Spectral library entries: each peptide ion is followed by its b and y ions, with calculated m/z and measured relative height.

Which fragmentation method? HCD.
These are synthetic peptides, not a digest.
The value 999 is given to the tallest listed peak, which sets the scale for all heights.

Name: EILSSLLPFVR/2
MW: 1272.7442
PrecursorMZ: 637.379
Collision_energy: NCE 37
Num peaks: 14
175.1190 250 y1
243.1339 539 b2
274.1874 30 y2
316.2000 20 y5++
356.2180 70 b3
421.2558 40 y3
443.2500 20 b4
518.3085 999 y4
530.2820 20 b5
631.3926 460 y5
744.4767 300 y6
831.5087 509 y7
918.5407 989 y8
1031.6248 589 y9

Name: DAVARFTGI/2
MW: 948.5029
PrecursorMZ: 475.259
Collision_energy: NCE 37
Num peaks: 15
132.1019 150 y1
187.0713 400 b2
189.1234 140 y2
286.1397 70 b3
290.1711 40 y3
357.1768 10 b4
437.2395 20 y4
513.2780 90 b5
593.3406 150 y5
660.3464 20 b6
664.3777 999 y6
761.3940 30 b7
763.4461 529 y7
818.4155 60 b8
834.4832 10 y8

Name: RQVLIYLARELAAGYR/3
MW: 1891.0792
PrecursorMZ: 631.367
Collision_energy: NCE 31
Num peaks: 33
175.1190 999 y1
249.1634 85 b4++
285.1670 85 b2
305.7054 42 b5++
338.1823 64 y2
384.2354 85 b3
387.2371 149 b6++
395.2037 170 y3
443.7791 106 b7++
466.2408 255 y4
468.2565 64 y8++
479.2976 64 b8++
497.3195 170 b4
503.7751 85 y9++
537.2780 446 y5
557.3482 404 b9++
560.3171 64 y10++
610.4035 468 b5
621.8695 191 b10++
641.8488 85 y11++
650.3621 319 y6
678.4115 106 b11++
713.9301 191 b12++
749.4487 234 b13++
754.9328 128 y13++
773.4669 319 b6
777.9594 531 b14++
779.4046 340 y7
804.4670 255 y14++
859.4910 531 b15++
868.4963 701 y15++
886.5509 106 b7
957.5880 64 b8

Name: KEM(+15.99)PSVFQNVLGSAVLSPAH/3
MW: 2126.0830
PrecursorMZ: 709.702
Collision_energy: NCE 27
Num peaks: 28
156.0768 445 y1
227.1139 48 y2
258.1448 48 b2
324.1666 602 y3
405.1802 169 b3
411.1987 578 y4
418.2046 72 b7++
476.2665 36 y10++
482.2339 144 b8++
524.2827 397 y5
539.2553 686 b9++
588.7896 831 b10++
623.3511 481 y6
645.3315 144 b11++
673.8423 108 b12++
688.3334 301 b6
694.3882 205 y7
717.3583 84 b13++
752.8768 108 b14++
781.4203 205 y8
802.4111 84 b15++
835.4019 193 b7
838.4418 999 y9
951.5258 782 y10
963.4604 169 b8
1050.5942 48 y11
1077.5034 313 b9
1176.5718 156 b10

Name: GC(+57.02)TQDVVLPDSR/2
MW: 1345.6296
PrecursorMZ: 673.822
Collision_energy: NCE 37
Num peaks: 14
175.1190 80 y1
218.0594 130 b2
262.1510 999 y2
319.1071 30 b3
377.1779 30 y3
474.2307 400 y4
562.1926 20 b5
587.3148 300 y5
661.2610 10 b6
686.3832 420 y6
785.4516 280 y7
900.4785 300 y8
1028.5371 90 y9
1129.5848 90 y10